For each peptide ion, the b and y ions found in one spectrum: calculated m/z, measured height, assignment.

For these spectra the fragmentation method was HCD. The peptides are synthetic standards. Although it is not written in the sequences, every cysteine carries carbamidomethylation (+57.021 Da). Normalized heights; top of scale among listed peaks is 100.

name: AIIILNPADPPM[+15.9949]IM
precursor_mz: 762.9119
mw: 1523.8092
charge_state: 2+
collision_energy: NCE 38
mz: [150.058,185.128,263.142,298.213,410.178,411.297,507.231,524.381,604.283,638.424,887.400]
intensity: [7,49,13,100,3,50,20,7,69,4,7]
ann: ["y1+","b2+","y2+","b3+","y3+","b4+","y4+","b5+","y5+","b6+","y8+"]

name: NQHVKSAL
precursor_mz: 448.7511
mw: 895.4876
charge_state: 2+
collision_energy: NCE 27
mz: [132.102,203.139,243.109,290.171,327.700,347.685,383.204,391.730,418.266,479.236,517.334,607.331,654.393,694.363,765.400]
intensity: [99,82,34,7,42,5,35,6,34,21,33,8,100,7,11]
ann: ["y1+","y2+","b2+","y3+","y6++","b6++","b7++","y7++","y4+","b4+","y5+","b5+","y6+","b6+","b7+"]

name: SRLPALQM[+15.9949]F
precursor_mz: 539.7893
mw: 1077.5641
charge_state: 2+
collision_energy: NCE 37
mz: [166.086,227.642,244.140,263.161,313.122,319.703,357.224,383.732,441.180,454.277,457.250,525.314,638.398,766.457,913.492]
intensity: [35,2,21,3,33,11,20,7,3,2,2,100,95,78,5]
ann: ["y1+","b4++","b2+","b5++","y2+","b6++","b3+","b7++","y3+","b4+","b8++","b5+","b6+","b7+","b8+"]

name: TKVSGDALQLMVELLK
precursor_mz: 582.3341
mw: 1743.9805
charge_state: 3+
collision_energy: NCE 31
mz: [147.113,230.150,260.197,329.218,330.172,366.720,373.281,386.714,416.250,423.262,450.743,502.324,507.285,588.299,601.392,659.336,732.432,772.420,845.516,900.479,973.575,1013.563,1144.603]
intensity: [12,11,14,5,8,6,16,7,3,3,7,27,4,16,60,100,94,43,91,42,33,11,1]
ann: ["y1+","b2+","y2+","b3+","b7++","y6++","y3+","b8++","b4+","y7++","b9++","y4+","b10++","b6+","y5+","b7+","y6+","b8+","y7+","b9+","y8+","b10+","b11+"]

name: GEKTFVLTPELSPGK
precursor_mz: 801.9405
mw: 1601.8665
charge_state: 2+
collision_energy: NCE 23
mz: [147.113,301.187,315.166,388.219,388.221,416.214,501.303,563.282,662.351,708.909,727.398,775.435,828.446,876.483,941.530,1040.599,1187.667,1215.662,1288.715,1302.694]
intensity: [2,63,21,26,26,36,12,41,72,44,82,67,95,55,100,72,59,11,48,32]
ann: ["y1+","y3+","b3+","y4+","b7++","b4+","y5+","b5+","b6+","y13++","y7+","b7+","y8+","b8+","y9+","y10+","y11+","b11+","y12+","b12+"]

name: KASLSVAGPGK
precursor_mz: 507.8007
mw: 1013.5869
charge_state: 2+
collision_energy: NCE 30
mz: [147.113,200.139,204.134,287.171,301.187,358.208,364.719,400.255,429.246,487.287,528.314,586.356,615.346,657.393,728.430,815.462,868.489,886.499]
intensity: [36,23,9,7,28,36,4,5,35,3,16,5,39,9,19,100,10,98]
ann: ["y1+","b2+","y2+","b3+","y3+","y4+","y8++","b4+","y5+","b5+","y6+","b6+","y7+","b7+","y8+","y9+","b10+","y10+"]

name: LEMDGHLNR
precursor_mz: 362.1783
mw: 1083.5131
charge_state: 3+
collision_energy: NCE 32
mz: [175.119,243.134,270.156,289.162,298.667,356.180,374.174,402.246,421.701,486.222,539.305,596.326,711.353,842.394]
intensity: [35,10,51,46,36,35,1,100,14,1,25,75,69,5]
ann: ["y1+","b2+","y4++","y2+","y5++","y6++","b3+","y3+","y7++","y8++","y4+","y5+","y6+","y7+"]

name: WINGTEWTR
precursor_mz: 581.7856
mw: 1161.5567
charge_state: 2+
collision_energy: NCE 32
mz: [175.119,276.167,300.171,414.214,462.246,471.235,488.746,572.283,591.289,692.336,749.358,863.401,976.485,988.452]
intensity: [5,4,9,1,8,1,1,1,6,5,21,100,20,1]
ann: ["y1+","y2+","b2+","b3+","y3+","b4+","y8++","b5+","y4+","y5+","y6+","y7+","y8+","b8+"]

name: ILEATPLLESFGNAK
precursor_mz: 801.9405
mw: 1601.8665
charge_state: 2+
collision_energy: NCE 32
mz: [147.113,218.150,227.175,332.193,356.218,389.214,427.255,528.303,536.283,538.293,588.817,623.315,625.356,752.357,865.441,978.525,1075.578,1176.626,1247.663,1376.706,1489.790]
intensity: [3,2,36,2,19,9,7,5,9,11,2,22,2,17,18,7,100,18,13,13,1]
ann: ["y1+","y2+","b2+","y3+","b3+","y4+","b4+","b5+","y5+","y10++","y11++","y6+","b6+","y7+","y8+","y9+","y10+","y11+","y12+","y13+","y14+"]